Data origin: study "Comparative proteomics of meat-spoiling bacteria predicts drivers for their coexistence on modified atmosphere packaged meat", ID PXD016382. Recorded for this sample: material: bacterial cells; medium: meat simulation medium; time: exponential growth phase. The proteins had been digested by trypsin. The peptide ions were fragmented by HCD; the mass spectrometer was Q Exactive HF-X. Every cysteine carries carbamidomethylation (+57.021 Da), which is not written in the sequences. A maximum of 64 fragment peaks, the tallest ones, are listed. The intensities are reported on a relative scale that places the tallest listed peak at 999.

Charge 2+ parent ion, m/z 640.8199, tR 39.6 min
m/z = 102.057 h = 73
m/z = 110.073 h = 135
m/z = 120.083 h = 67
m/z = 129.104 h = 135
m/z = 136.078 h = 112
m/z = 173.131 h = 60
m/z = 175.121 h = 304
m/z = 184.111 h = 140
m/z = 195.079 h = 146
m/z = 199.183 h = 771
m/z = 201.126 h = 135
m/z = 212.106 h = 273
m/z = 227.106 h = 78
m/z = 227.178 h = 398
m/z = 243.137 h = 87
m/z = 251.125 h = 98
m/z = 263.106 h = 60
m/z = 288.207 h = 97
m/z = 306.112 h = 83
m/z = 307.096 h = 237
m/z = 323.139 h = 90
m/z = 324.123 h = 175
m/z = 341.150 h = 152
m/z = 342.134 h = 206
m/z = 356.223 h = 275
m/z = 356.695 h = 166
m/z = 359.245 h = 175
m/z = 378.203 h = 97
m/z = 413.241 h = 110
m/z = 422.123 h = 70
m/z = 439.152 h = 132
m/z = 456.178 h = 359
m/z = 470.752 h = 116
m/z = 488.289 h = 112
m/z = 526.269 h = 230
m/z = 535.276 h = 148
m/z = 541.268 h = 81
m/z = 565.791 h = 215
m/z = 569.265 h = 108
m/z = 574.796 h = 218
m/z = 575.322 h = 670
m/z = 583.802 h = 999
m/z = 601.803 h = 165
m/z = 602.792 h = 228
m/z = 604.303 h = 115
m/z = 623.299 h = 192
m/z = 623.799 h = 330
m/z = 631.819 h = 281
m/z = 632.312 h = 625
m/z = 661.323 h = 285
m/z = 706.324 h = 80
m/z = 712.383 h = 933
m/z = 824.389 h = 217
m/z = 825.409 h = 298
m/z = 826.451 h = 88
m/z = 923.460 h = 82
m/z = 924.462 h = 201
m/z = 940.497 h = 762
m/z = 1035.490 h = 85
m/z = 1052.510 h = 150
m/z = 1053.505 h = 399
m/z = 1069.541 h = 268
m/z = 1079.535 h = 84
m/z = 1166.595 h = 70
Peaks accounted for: 175.121 y1, 288.207 y2, 359.245 y3, 488.289 y4, 575.322 y5, 712.383 y6, 356.695 y6++, 413.241 y7++, 940.497 y8, 470.752 y8++, 1069.541 y9, 535.276 y9++, 1166.595 y10, 583.802 y10++, 212.106 b2, 341.150 b3, 456.178 b4, 569.265 b5, 706.324 b6, 1052.510 y9-NH3, 526.269 y9-H2O++, 574.796 y10-H2O++, 195.079 b2-NH3, 323.139 b3-H2O, 324.123 b3-NH3, 439.152 b4-NH3, 184.111 a2, 541.268 a5, 631.819 precursor-H2O++, 632.312 precursor-NH3++, 227.106 PE internal, 342.134 PED internal, 102.057 immonium E, 110.073 immonium H
First choice: NPEDIHSEAIR
Reliability: 99%
Elemental formula: C53H85N17O20
Matched intensity: 60%
Cleavages seen: 10 of 10
Protein match: ATP-dependent protease ATPase subunit HslU (hslU, A0AAW9K418)
Residues: 264-274
Precursor neutral mass: 1279.625 Da
Order taken from the database: none